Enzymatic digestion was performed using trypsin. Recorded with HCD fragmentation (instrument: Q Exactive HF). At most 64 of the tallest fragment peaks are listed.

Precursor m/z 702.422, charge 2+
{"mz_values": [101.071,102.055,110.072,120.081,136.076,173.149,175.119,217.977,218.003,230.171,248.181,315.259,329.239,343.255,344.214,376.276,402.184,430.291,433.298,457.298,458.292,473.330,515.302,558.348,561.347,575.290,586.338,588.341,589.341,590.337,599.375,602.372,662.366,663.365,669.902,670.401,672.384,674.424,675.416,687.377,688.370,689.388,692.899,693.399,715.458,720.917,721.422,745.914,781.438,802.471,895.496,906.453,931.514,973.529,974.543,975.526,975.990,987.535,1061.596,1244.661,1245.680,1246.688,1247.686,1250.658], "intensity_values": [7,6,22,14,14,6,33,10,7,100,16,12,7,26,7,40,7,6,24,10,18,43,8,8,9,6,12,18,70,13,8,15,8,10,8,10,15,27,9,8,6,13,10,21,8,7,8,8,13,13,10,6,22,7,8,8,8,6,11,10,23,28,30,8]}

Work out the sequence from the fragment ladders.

The precursor has m/z 702.422 and charge 2+, which gives a neutral mass of 1402.829 Da.

For the y series, read from the C-terminus and start from water plus a proton (19.018):
y1 376.276: +357.258 = K(+229.16)
y2 473.330: +97.054 = P
y3 602.372: +129.042 = E
y4 715.458: +113.086 = L/I
y6 974.543: +259.085 = a gap that could be C(+57.02) + V, or M + Q
Subtracting the last y ion from MH+: 429.29 = a gap that could be L/I + S, or T + V, after taking off the terminal +229.16

b series, read from the N-terminus, starting from a proton (1.007):
b1 343.255: +342.248 = L/I with the terminal +229.16
b2 430.291: +87.036 = S
b3 558.348: +128.057 = Q
b4 689.388: +131.040 = M
b5 802.471: +113.083 = L/I
b6 931.514: +129.043 = E
Mass difference, last b ion to MH+ minus H2O: 454.31 = a gap that could be K(+229.16) + P

It matches (+229.16)-ISQMIEPK(+229.16), which is 1402.826 Da by calculation. These steps cannot tell L from I.

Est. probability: 99%
Fragment matches: 376.276: y1 +K(+229.16); 473.330: y2 +P; 602.372: y3 +E; 715.458: y4 +I; 974.543: y6 +QM; 1061.596: y7 +S; 343.255: b1 +(+229.16)-I; 430.291: b2 +S; 558.348: b3 +Q; 689.388: b4 +M; 802.471: b5 +I; 931.514: b6 +E; 315.259: a1; 101.071: Imm-Q; 102.055: Imm-E; 230.171: tag ion